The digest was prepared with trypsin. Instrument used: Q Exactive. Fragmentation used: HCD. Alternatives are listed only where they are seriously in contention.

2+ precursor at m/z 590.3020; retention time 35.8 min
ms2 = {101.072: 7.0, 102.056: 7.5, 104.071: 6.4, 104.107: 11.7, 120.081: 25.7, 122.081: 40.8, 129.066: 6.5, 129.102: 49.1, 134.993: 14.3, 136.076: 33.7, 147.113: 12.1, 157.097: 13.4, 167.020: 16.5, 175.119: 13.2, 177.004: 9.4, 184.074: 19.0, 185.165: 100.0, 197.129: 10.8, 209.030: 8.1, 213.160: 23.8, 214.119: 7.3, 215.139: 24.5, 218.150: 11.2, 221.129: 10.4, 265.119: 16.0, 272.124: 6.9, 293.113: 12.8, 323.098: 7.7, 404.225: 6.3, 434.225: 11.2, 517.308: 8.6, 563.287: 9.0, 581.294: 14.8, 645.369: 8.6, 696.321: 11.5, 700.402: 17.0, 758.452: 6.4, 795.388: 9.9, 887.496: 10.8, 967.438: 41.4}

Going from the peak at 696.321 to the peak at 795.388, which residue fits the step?
The spacing comes out at 99.067. That corresponds to valine (V), residue mass 99.068.

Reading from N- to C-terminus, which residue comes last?
K, that is, lysine.

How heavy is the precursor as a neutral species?
Neutral mass = 2 × (m/z − 1.00728) = 1178.589 Da.

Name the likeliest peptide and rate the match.
LVGDVDFSEAK [very high, 99%]

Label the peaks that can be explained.
a2 = 185.165, y1-H2O = 129.102, y9 = 967.438, immonium F = 120.081, b2 = 213.160, y5 = 581.294, y1 = 147.113, y6 = 696.321, y2 = 218.150, y4 = 434.225, y7 = 795.388, y5-H2O = 563.287, immonium E = 102.056, int. VGD = 272.124

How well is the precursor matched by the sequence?
The expected m/z is 590.2982, making the error +6.4 ppm.